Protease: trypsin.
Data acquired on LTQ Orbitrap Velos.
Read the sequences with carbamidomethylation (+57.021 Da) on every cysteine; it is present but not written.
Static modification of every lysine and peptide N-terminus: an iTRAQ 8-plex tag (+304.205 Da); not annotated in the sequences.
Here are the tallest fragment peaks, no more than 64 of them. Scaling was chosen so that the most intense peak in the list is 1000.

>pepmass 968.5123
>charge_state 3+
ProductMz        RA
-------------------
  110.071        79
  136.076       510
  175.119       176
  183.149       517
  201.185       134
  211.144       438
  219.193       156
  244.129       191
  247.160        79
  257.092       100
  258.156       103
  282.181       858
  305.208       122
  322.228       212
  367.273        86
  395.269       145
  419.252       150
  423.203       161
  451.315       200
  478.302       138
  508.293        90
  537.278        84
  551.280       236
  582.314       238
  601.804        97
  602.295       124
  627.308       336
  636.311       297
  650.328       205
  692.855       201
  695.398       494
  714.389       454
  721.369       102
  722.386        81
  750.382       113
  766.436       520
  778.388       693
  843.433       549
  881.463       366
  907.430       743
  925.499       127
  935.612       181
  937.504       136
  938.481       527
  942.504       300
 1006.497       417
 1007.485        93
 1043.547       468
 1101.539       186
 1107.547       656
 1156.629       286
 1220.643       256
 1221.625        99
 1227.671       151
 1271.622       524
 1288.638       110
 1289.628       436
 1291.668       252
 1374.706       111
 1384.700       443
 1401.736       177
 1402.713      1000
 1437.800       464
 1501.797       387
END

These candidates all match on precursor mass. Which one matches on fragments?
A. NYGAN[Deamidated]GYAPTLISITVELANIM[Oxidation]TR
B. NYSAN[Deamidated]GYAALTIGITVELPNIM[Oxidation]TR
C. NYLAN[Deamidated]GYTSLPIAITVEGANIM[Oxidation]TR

The answer is C, NYLAN[Deamidated]GYTSLPIAITVEGANIM[Oxidation]TR.

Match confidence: firm
Fragment annotation:
Y immonium: 136.076
y1: 175.119
int(LP-28): 183.149
int(LP): 211.144
y2-18: 258.156
int(PIA): 282.181
b1: 419.252
y3: 423.203
b2: 582.314
y11-18^2: 601.804
y11-17^2: 602.295
y5: 650.328
b3: 695.398
y7-64: 714.389
y6: 721.369
b4: 766.436
y7: 778.388
y8-64: 843.433
b5: 881.463
y8: 907.430
b6: 938.481
y9-64: 942.504
y9: 1006.497
y10-64: 1043.547
b7: 1101.539
y10: 1107.547
y11-64: 1156.629
y11: 1220.643
y12-64: 1227.671
b9-18: 1271.622
b9: 1289.628
y12: 1291.668
b10-18: 1384.700
b10: 1402.713
y14-64: 1437.800
y14: 1501.797